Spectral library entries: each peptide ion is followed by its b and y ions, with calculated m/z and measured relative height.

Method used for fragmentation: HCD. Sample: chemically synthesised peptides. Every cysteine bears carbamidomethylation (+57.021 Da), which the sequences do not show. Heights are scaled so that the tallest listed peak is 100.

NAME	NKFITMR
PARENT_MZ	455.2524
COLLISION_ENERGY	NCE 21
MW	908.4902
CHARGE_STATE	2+
peak_mz:175.12 | y:2 | ann:y1
peak_mz:243.15 | y:23 | ann:b2
peak_mz:306.16 | y:1 | ann:y2
peak_mz:390.21 | y:16 | ann:b3
peak_mz:398.23 | y:16 | ann:y6^2
peak_mz:407.21 | y:12 | ann:y3
peak_mz:503.30 | y:5 | ann:b4
peak_mz:520.29 | y:37 | ann:y4
peak_mz:667.36 | y:100 | ann:y5
peak_mz:795.45 | y:1 | ann:y6

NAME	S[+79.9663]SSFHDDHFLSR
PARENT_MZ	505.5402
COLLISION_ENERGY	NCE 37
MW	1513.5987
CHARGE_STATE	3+
peak_mz:175.12 | y:33 | ann:y1
peak_mz:255.04 | y:3 | ann:b2
peak_mz:261.66 | y:3 | ann:y4^2
peak_mz:262.15 | y:30 | ann:y2
peak_mz:330.18 | y:18 | ann:y5^2
peak_mz:375.24 | y:84 | ann:y3
peak_mz:387.70 | y:6 | ann:y6^2
peak_mz:445.21 | y:15 | ann:y7^2
peak_mz:513.74 | y:54 | ann:y8^2
peak_mz:522.30 | y:100 | ann:y4
peak_mz:587.28 | y:8 | ann:y9^2
peak_mz:630.79 | y:4 | ann:y10^2
peak_mz:659.36 | y:42 | ann:y5
peak_mz:774.39 | y:22 | ann:y6
peak_mz:889.42 | y:37 | ann:y7
peak_mz:1026.48 | y:5 | ann:y8

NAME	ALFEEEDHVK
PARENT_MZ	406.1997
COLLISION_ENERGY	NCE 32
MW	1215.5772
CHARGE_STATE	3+
peak_mz:147.11 | y:42 | ann:y1
peak_mz:185.13 | y:56 | ann:b2
peak_mz:192.12 | y:2 | ann:y3^2
peak_mz:246.18 | y:31 | ann:y2
peak_mz:249.64 | y:3 | ann:y4^2
peak_mz:314.16 | y:2 | ann:y5^2
peak_mz:332.20 | y:2 | ann:b3
peak_mz:378.68 | y:2 | ann:y6^2
peak_mz:383.24 | y:60 | ann:y3
peak_mz:443.20 | y:5 | ann:y7^2
peak_mz:498.27 | y:35 | ann:y4
peak_mz:516.74 | y:12 | ann:y8^2
peak_mz:627.31 | y:40 | ann:y5
peak_mz:756.35 | y:100 | ann:y6
peak_mz:885.39 | y:61 | ann:y7
peak_mz:1032.46 | y:5 | ann:y8